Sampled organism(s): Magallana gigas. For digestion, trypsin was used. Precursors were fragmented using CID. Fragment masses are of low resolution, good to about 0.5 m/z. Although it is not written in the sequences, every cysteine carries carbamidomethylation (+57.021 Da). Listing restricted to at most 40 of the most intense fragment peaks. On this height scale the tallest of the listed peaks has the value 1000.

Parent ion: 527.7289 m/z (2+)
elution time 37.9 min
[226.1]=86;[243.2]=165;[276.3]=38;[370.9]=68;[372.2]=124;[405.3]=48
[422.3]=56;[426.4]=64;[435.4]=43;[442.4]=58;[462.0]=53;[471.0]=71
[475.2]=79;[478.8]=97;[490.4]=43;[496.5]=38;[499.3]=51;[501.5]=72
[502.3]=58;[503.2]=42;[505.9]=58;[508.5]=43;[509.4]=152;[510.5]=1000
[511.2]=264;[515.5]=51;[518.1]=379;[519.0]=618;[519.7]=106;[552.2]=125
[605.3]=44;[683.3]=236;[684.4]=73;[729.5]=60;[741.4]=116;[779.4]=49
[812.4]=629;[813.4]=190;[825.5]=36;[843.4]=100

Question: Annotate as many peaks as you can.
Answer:
226.1 b2-NH3+
243.2 b2+
276.3 y2+
372.2 b3+
405.3 y3+
475.2 a4+
503.2 b4+
519.0 precursor-H2O++
552.2 y4+
683.3 y5+
684.4 y5+ iso1
779.4 b6+
812.4 y6+
813.4 y6+ iso1

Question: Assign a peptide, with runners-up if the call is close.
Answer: NQEMFEEK
Assignment confidence: 99%